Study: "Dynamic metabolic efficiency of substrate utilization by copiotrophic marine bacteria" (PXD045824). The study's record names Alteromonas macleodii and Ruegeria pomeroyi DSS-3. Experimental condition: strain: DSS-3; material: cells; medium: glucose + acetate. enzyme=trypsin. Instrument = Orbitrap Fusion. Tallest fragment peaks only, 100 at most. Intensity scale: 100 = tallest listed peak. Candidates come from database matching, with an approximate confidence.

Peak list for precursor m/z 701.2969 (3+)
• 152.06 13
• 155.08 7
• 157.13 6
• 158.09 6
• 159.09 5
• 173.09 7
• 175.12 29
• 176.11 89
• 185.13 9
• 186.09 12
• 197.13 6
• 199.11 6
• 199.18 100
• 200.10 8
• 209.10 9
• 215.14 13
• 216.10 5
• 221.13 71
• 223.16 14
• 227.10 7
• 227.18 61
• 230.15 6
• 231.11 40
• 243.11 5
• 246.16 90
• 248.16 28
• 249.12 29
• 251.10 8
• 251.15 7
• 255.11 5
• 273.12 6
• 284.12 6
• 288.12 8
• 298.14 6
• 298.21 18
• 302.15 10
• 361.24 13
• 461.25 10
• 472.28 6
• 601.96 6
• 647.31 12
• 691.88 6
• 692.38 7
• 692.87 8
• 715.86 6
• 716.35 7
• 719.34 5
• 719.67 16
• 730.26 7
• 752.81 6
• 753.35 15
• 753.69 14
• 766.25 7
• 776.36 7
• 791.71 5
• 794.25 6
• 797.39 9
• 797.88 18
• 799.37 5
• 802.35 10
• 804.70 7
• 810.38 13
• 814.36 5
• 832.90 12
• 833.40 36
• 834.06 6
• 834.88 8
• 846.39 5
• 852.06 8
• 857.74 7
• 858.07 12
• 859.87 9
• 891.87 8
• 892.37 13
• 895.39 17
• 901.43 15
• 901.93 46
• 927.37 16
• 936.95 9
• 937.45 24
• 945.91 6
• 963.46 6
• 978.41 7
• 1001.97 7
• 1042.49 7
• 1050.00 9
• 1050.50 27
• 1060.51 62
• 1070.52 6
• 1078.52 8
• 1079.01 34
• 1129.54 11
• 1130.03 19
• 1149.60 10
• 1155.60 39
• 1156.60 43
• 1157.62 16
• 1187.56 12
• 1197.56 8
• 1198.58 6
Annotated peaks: {"a_2": 221.13, "y_2-H2O": 230.15, "b_2-H2O": 231.11, "y_2": 248.16, "b_2": 249.12, "b_3-H2O": 302.15, "y_3": 361.24, "y_4-NH3": 472.28, "y_13²⁺": 752.81, "y_15-CH4SO²⁺": 859.87, "y_15²⁺": 891.87, "y_15²⁺ 13C": 892.37, "y_9": 963.46, "y_10": 1060.51, "y_11": 1197.56}
Ranked matches:
- FTADYC(cam)M(ox)HPEGGC(cam)AQLTK [0.90]
Calculated mass: 2100.8703 Da
Error: -0.7 ppm
Intensity explained: 20%
Backbone bonds with an ion: 8 of 17
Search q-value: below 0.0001
Taxon: Ruegeria pomeroyi
Order not shown by the fragments: F1-T2, D4-Y5, C6-M7, E10-Q15, T17-K18
Another precursor seems to contribute: LLAAGNTGPEAHAYSRPSQVEGEATNR (4+, m/z 699.84): y_1 175.12, b_2 227.18, b_3 298.21, y_4 461.25, y_6 647.31, y_7 776.36, y_11 1187.56